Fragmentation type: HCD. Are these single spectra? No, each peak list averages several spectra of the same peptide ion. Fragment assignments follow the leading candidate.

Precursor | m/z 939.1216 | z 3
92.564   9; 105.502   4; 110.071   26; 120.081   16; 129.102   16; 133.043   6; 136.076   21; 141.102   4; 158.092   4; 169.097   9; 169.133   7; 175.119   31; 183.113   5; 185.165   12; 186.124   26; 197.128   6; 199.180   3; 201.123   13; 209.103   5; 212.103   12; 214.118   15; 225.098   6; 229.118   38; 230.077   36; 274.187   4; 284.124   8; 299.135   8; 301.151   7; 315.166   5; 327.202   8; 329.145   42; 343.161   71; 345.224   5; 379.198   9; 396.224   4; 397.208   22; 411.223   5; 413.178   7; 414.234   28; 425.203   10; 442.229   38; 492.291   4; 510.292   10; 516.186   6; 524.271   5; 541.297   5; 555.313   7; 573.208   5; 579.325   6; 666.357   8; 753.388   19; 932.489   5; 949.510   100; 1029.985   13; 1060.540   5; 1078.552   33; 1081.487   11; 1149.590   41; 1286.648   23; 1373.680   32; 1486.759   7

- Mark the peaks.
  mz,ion
175.119,y1 +R
274.187,y2 +V
345.224,y3 +A
492.291,y4 +F
579.325,y5 +S
666.357,y6 +S
753.388,y7 +S
949.510,y9 +PV
1078.552,y10 +E
1149.590,y11 +A
1286.648,y12 +H
1373.680,y13 +S
1486.759,y14 +I
1029.985,y19 2+
1081.487,y20 2+ +C
229.118,b2 +ID
343.161,b3 +N
442.229,b4 +V
555.313,b5 +L
158.092,y1-NH3
932.489,y9-NH3
1060.540,y10-H2O
425.203,b4-NH3
201.123,a2
315.166,a3
414.234,a4
169.133,int(PV-CO)
186.124,int(NV-CO)
197.128,int(PV)
209.103,int(HA)
212.103,int(PN)
214.118,int(NV)
225.098,int(SH)
230.077,int(DN)
299.135,int(PNS)
327.202,int(NVL)
329.145,int(DNV)
397.208,int(AEPV)
413.178,int(PNSN)
573.208,int(PNSNC[+57.0215])
110.071,imm. H
120.081,imm. F
133.043,imm. C(cam)

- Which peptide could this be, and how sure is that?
  IDNVLVCPNSNC[+57.0215]ISHAEPVSSSFAVR [confident, 99%]